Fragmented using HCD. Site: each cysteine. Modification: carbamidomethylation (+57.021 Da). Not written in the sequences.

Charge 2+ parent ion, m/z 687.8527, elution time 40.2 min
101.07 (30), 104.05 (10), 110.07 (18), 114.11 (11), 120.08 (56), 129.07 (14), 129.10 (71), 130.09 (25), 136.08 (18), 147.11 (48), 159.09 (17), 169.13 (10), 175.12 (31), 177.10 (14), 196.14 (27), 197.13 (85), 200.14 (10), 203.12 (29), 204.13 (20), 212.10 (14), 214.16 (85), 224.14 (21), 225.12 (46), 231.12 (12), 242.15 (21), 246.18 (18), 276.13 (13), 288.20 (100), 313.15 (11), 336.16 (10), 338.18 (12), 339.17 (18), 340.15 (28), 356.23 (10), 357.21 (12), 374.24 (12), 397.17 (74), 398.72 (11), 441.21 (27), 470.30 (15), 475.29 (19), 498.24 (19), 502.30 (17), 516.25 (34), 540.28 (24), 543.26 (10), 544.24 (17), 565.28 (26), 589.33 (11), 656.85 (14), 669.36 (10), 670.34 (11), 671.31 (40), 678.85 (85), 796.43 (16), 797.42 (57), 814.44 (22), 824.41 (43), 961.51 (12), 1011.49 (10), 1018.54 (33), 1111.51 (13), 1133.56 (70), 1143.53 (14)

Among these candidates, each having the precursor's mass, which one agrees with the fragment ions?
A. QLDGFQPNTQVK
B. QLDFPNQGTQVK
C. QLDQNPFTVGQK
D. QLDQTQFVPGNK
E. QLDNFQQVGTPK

A, namely QLDGFQPNTQVK. Compare the matched b and y ions: 10 for A, 7 for B, 4 for C, 4 for D and 4 for E.

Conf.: very strong, 99%
Fragment annotation:
- y1, 147.11
- y2, 246.18
- y3, 374.24
- y4, 475.29
- y5, 589.33
- y7, 814.44
- y8, 961.51
- y9, 1018.54
- y10, 1133.56
- b2, 242.15
- y1-H2O, 129.10
- y1-NH3, 130.09
- y3-H2O, 356.23
- y3-NH3, 357.21
- y6-NH3, 669.36
- y7-H2O, 796.43
- y7-NH3, 797.42
- y7-H2O^2, 398.72
- b2-H2O, 224.14
- b2-NH3, 225.12
- b3-H2O, 339.17
- b3-NH3, 340.15
- b4-NH3, 397.17
- b5-H2O, 543.26
- b5-NH3, 544.24
- b6-H2O, 671.31
- b10-H2O, 1111.51
- a1, 101.07
- a2, 214.16
- precursor-H2O^2, 678.85
- internal-PN, 212.10
- internal-FQ, 276.13
- internal-PNT, 313.15
- internal-QPNT, 441.21
- internal-PNTQV, 540.28
- imm(F), 120.08